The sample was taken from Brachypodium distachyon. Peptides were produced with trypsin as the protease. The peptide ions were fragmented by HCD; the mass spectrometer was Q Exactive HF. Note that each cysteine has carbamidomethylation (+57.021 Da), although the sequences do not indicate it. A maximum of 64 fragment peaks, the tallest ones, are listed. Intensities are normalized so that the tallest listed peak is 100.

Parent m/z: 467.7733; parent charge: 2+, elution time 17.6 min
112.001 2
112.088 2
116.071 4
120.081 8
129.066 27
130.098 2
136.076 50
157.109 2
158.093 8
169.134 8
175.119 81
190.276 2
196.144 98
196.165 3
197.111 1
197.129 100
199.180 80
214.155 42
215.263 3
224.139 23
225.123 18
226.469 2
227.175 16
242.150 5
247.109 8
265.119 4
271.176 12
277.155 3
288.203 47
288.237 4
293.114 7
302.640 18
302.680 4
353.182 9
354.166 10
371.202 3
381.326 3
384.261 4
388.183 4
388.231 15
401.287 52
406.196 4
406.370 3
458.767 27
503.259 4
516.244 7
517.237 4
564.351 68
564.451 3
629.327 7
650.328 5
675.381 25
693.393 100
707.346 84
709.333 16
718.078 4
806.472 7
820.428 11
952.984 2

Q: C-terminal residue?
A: R, arginine.

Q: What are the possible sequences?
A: QIEYLIR
Certainty: 0.99

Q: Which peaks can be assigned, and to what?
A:
ion	m/z
y5	693.393
y1	175.119
internal LI-CO	199.180
y4	564.351
y3	401.287
Imm-Y	136.076
y2	288.203
a2	214.155
precursor-H2O++	458.767
y5-H2O	675.381
b2-H2O	224.139
b2-NH3	225.123
internal LI	227.175
y2-NH3	271.176
b3-NH3	354.166
b3-H2O	353.182
y1-NH3	158.093
y6	806.472
b5-H2O	629.327
internal EY	293.114
b4-H2O	516.244
b2	242.150
internal EY-CO	265.119
internal IEY	406.196
y3-NH3	384.261
internal YL	277.155
y1-H2O	157.109
Imm-R-NH3	112.088

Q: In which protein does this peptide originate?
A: Ribulose bisphosphate carboxylase small subunit, chloroplastic (LOC100825888, I1IWH6), residues 77 to 83 (other genes whose proteins hold it: 4).

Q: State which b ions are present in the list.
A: b2.

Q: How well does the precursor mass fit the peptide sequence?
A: Error +3.9 ppm vs. calculated m/z 467.7715.

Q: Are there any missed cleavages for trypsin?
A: No missed cleavages.